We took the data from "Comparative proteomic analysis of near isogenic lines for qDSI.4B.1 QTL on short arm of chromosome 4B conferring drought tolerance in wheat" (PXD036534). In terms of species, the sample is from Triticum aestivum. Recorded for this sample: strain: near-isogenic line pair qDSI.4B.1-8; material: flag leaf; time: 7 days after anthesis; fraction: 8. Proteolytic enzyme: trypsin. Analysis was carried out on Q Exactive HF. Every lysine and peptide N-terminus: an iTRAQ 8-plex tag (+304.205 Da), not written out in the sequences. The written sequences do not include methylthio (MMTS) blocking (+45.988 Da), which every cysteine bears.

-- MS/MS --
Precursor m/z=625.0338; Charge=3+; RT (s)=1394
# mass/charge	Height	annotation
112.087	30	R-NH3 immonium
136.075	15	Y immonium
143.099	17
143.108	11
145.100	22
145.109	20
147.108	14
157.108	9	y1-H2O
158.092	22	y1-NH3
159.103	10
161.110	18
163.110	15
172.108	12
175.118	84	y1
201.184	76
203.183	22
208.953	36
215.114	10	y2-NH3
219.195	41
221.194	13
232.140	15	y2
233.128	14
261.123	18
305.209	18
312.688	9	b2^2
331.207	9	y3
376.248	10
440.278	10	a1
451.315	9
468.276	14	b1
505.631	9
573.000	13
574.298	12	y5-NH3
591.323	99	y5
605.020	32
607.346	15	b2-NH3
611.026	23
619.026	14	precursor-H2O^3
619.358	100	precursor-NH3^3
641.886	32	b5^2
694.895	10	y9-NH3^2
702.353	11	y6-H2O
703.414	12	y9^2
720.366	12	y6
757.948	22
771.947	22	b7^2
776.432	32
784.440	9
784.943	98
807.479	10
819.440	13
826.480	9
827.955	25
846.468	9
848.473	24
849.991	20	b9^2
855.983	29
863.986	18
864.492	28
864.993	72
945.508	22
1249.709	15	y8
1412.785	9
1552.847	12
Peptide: YRPKEPYVGR, 99%
Theoretical neutral mass: 1872.0831 Da
Precursor error: -1.9 ppm
Matched intensity: 40%
Backbone bonds with an ion: 7 of 9
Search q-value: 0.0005
Precursor neutral mass: 1872.080 Da
Residues the ladder does not order: P3-K4, P6-Y7